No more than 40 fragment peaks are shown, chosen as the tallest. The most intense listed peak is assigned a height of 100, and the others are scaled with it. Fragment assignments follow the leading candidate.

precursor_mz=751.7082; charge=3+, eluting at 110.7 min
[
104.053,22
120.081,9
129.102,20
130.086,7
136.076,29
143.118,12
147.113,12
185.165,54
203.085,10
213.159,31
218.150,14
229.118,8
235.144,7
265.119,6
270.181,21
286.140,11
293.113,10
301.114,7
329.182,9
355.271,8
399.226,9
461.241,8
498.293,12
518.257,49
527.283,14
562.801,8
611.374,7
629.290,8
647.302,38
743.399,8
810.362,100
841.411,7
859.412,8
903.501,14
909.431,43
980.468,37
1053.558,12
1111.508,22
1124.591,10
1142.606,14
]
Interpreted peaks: y1 147.113; y2 218.150; y5 518.257; y6 647.302; y7 810.362; y8 909.431; y9 980.468; y10 1111.508; b2 213.159; b3 270.181; b5 498.293; b6 611.374; b12 1142.606; y1-H2O 129.102; y1-NH3 130.086; y3-H2O 329.182; y6-H2O 629.290; b11-H2O 1053.558; b12-H2O 1124.591; a2 185.165; AM internal 203.085; ID internal 229.118; YE-CO internal 265.119; GID internal 286.140; YE internal 293.113; EGN internal 301.114; IGID internal 399.226; immonium M 104.053; immonium Y 136.076
Likeliest peptide: VIGIDLGTTNSAMAVYEGNEAK (0.99)
PTMs: none; Chemical formula: C96H157N25O35S; Monoisotopic mass: 2252.0995 Da; Precursor mass error: +1.5 ppm; Matched intensity: 86%; Backbone bonds with an ion: 12 of 21; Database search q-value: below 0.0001; Source protein: Chaperone protein DnaK (dnaK, A0AAI8MM49); Taxon: Helicobacter cinaedi; Order not shown by the fragments: V1-I2, I4-D5, G7-A12, G18-E20

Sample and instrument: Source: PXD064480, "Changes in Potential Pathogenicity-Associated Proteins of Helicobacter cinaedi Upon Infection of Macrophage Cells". Organism(s): Helicobacter cinaedi CCUG 18818 = ATCC BAA-847. The sample: strain: ATCC BAA-847. Digestion of the proteins employed trypsin. The peptides were measured on Q Exactive HF.